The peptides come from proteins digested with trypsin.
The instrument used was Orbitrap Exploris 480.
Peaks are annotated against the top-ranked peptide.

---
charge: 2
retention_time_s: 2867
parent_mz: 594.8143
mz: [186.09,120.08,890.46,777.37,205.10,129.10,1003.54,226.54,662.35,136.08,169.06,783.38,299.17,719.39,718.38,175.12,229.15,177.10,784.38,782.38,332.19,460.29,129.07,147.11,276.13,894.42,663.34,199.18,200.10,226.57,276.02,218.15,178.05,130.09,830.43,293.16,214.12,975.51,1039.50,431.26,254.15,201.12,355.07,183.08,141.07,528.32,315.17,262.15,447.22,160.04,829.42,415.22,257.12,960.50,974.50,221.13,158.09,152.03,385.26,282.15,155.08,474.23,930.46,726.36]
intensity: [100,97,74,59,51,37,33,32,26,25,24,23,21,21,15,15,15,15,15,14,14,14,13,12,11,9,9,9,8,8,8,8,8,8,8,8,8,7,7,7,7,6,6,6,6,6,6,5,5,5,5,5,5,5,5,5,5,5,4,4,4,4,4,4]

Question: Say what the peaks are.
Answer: 175.12 = y1 +R; 460.29 = y4 +TLA; 662.35 = y6 +SD; 777.37 = y7 +D; 890.46 = y8 +L; 1003.54 = y9 +I; 186.09 = b2 +GQ; 299.17 = b3 +I; 169.06 = b2-17; 282.15 = b3-17; 158.09 = a2

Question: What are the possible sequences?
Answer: GQILDSDTLAR, 0.99

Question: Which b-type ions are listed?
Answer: b2 and b3.

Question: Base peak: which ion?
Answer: m/z 186.09: b2, the first 2 residues (GQ), charge 1+.

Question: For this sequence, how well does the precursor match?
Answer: The expected m/z is 594.8146, making the error -0.5 ppm.

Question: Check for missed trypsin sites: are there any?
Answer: No missed sites.